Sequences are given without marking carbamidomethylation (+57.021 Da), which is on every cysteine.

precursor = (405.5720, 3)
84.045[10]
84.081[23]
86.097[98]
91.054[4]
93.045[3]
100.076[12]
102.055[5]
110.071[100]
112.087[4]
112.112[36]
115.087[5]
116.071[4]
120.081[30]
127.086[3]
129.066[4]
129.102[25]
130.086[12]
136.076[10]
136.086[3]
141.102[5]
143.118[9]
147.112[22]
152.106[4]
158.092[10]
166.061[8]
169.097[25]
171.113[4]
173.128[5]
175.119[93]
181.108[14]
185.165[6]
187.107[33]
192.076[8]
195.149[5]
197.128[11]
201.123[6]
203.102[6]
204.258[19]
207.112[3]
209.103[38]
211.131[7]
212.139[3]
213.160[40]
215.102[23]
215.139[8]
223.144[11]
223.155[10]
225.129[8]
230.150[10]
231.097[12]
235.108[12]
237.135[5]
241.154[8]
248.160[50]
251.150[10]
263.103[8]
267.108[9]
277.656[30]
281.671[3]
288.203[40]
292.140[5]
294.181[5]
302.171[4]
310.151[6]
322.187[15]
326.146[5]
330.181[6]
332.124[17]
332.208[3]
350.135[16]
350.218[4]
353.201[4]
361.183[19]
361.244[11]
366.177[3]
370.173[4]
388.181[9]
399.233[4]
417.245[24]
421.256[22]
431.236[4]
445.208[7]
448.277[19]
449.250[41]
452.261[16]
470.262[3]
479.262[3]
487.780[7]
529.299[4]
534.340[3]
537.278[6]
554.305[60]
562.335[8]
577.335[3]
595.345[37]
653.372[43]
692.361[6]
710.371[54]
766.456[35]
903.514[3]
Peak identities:
- y1 +R, 175.12
- y2 +L, 288.20
- y3 +E, 417.25
- y4 +H, 554.31
- y4^2, 277.66
- y5 +V, 653.37
- y6 +L, 766.46
- y7 +H, 903.51
- y7^2, 452.26
- y8^2 +A, 487.78
- b2 +[+26.0157]-IT, 241.15
- b4 +AH, 449.25
- b4^2, 225.13
- b5 +L, 562.34
- b5^2, 281.67
- y1-17, 158.09
- y3-18, 399.23
- y4-17, 537.28
- y8-17^2, 479.26
- y9-18^2, 529.30
- b2-18, 223.14
- b3-18, 294.18
- b4-18, 431.24
- a1, 112.11
- a2, 213.16
- a4, 421.26
- a5, 534.34
- int(AH-28), 181.11
- int(AH), 209.10
- int(HL-28), 223.16
- int(VH), 237.14
- int(HL), 251.15
- int(HE), 267.11
- int(TAH-18), 292.14
- int(TAH), 310.15
- int(AHL), 322.19
- int(HLV), 350.22
- int(VHE), 366.18
- immonium E-18, 84.05
- immonium L/I, 86.10
- immonium E, 102.06
- immonium H, 110.07
- immonium R-17, 112.09
Plausible peptides:
1. [+26.0157]-ITAHLVHELR (prob. 0.85)
Modified residues: an acetaldehyde adduct on the N-terminus | Monoisotopic mass: 1213.6931 Da | Explained intensity: 57% | Bonds covered: 8 of 9 | Protein: 3-ketoacyl-CoA thiolase, mitochondrial (Acaa2, Q8BWT1) | Residues: 361-370

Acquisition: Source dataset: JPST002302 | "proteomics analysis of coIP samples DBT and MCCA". Sample from Mus musculus. Conditions of this sample: genotype: wild type; treatment: IgG control pull-down. The protein sample was treated with trypsin for digestion. Recorded with HCD fragmentation (instrument: Q Exactive).